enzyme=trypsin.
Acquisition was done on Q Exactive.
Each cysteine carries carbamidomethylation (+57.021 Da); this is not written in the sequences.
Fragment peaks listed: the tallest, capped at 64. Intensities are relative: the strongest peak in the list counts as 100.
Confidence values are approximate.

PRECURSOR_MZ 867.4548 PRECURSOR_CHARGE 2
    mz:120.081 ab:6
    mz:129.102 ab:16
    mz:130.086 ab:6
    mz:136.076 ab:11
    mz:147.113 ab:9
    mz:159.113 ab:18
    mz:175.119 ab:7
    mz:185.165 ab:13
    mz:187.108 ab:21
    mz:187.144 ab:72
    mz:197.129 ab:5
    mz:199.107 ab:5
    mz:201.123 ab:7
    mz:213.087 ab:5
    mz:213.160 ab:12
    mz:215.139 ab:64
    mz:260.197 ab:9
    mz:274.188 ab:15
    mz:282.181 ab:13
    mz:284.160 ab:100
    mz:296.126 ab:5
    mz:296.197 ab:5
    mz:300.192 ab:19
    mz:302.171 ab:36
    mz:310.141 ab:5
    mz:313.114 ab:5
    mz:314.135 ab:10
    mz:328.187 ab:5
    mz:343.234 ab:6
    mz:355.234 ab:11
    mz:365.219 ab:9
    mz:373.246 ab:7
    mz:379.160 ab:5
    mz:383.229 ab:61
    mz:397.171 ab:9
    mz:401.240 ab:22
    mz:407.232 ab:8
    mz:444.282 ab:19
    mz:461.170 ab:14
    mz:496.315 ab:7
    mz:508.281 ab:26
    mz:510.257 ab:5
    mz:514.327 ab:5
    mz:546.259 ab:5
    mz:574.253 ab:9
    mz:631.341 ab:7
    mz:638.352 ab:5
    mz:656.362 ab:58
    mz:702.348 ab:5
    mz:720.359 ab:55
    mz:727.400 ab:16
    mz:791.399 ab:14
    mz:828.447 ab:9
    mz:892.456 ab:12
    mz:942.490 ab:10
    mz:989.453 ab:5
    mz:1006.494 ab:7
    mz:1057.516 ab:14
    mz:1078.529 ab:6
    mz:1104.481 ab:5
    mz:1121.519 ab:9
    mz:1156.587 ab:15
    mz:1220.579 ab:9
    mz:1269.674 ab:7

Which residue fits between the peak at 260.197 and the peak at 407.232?
Observed difference: 147.035. Matching residue: methionine (M) with oxidation. Residue mass: 147.035.

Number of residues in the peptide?
16 amino acid residues.

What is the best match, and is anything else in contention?
TLSVIVDNTAPDTM(+15.99)IK (prob. 99%)

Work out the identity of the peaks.
284.16 -> b(3)-H2O, 187.14 -> a(2), 215.14 -> b(2), 383.23 -> b(4)-H2O, 656.36 -> y(6)-CH4SO, 720.36 -> y(6), 302.17 -> b(3), 508.28 -> y(4), 401.24 -> b(4), 187.11 -> SV internal, 444.28 -> y(4)-CH4SO, 300.19 -> LSV internal, 159.11 -> SV-CO internal, 727.40 -> y(7)-CH4SO, 129.10 -> y(1)-H2O, 1156.59 -> y(11)-CH4SO, 791.40 -> y(7), 461.17 -> PDTM(+15.99) internal, 1057.52 -> y(10)-CH4SO, 185.17 -> VI-CO internal, 282.18 -> LSV-H2O internal, 213.16 -> VI internal, 942.49 -> y(9)-CH4SO, 314.14 -> PDT internal, 574.25 -> PDTM(+15.99)I internal, 1121.52 -> y(10), 1220.58 -> y(11), 147.11 -> y(1), 260.20 -> y(2), 828.45 -> y(8)-CH4SO, 407.23 -> y(3), 496.32 -> b(5)-H2O, 373.25 -> a(4), 1006.49 -> y(9), 201.12 -> LS internal, 1269.67 -> y(12)-CH4SO, 343.23 -> y(3)-CH4SO, 130.09 -> y(1)-NH3, 1104.48 -> y(10)-NH3, 197.13 -> b(2)-H2O, 296.13 -> PDT-H2O internal, 989.45 -> y(9)-NH3, 213.09 -> PD internal, 702.35 -> y(6)-H2O, 514.33 -> b(5), 328.19 -> IVD internal

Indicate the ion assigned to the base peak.
At m/z 284.160 the ion is b(3)-H2O, which denotes the first 3 residues (TLS), charge 1+ after loss of water.

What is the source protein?
Conserved domain protein (TDE_1664, Q73M46), residues 107 to 122.

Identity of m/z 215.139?
At m/z 215.139 the ion is b(2), which denotes the first 2 residues (TL), charge 1+.

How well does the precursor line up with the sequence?
Since the calculated m/z is 867.4531, the error works out to +1.9 ppm.